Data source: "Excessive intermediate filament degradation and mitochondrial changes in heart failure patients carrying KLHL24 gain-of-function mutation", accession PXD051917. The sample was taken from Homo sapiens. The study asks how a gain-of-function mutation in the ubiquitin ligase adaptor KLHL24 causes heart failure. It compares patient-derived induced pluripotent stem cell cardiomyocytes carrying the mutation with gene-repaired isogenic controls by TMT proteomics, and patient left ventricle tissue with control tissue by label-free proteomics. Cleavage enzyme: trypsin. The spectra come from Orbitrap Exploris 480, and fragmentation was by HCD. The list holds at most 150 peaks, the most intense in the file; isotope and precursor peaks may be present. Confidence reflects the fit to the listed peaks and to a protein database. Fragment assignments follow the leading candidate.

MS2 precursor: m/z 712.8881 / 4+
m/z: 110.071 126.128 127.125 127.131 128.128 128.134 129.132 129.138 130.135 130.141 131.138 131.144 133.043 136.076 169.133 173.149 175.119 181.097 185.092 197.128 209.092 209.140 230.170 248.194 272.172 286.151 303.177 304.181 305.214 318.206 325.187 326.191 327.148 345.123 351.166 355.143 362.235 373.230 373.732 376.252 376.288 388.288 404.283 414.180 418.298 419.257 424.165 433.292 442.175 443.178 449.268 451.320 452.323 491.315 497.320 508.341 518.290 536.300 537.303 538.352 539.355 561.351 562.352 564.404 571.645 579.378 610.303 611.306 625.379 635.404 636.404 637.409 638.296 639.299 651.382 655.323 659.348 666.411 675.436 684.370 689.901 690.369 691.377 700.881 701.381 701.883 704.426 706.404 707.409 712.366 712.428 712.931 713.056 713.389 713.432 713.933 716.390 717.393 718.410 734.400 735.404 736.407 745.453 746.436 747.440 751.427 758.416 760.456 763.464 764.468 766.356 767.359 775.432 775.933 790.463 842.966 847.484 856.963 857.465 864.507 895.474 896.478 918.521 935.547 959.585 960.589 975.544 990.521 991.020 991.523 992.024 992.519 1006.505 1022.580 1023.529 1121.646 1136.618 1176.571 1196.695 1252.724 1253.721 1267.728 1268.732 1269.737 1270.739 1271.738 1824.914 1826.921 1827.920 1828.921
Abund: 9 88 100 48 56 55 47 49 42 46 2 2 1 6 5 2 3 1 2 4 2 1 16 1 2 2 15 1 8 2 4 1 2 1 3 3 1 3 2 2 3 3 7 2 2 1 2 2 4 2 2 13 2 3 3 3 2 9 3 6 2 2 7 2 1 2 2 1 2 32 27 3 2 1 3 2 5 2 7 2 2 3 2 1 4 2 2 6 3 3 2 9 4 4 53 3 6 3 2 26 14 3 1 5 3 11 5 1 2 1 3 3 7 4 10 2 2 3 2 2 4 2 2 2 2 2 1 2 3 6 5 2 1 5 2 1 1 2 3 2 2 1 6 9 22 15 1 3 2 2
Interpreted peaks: y1 175.119, y2 303.177, y5 659.348, y6 758.416, y7 895.474, y8 1023.529, y9 1136.618, b2^2+ 433.292, b3^2+ 497.320, b4^2+ 561.351, b5^2+ 625.379, b6^2+ 689.901, b7^2+ 718.410, b8^2+ 775.432, b9^2+ 856.963, y2-NH3 286.151, y8-NH3 1006.505, Imm-H 110.071, Imm-Y 136.076, tag ion 305.214, tag reporter 126.128, tag reporter 127.125, tag reporter 127.131, tag reporter 128.128, tag reporter 128.134, tag reporter 129.132, tag reporter 129.138, tag reporter 130.135, tag reporter 130.141, tag reporter 131.138, tag reporter 131.144, y2 13C 304.181, b8^2+ 13C 775.933, b9^2+ 13C 857.465, y7 13C 896.478
Likeliest peptide: (tmtpro)-K(tmtpro)QQQQEGNYLQHVQLDQR
Confidence: 99%
PTMs: a TMTpro tag on the N-terminus and a TMTpro tag on K1 | Molecular formula: C110[13C]14H200N34[15N]4O38 | Calculated mass: 2847.5237 Da | Share of listed intensity explained: 54% | Backbone bonds with an ion: 14 of 17 | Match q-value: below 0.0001 | From protein: RanBP-type and C3HC4-type zinc finger-containing protein 1 (RBCK1, Q9BYM8) | Precursor neutral mass: 2847.523 Da | Order taken from the database: K1-Q2, Q14-D16
Probably mixed in: (tmtpro)-GSSPTPPC(cam)SPVQPSK(tmtpro), 3+, precursor 712.05. Ions: b2 449.268, y1 451.320, b3 536.300, y2 538.352, y3 635.404, b5 734.400, y4 763.464, y6 959.585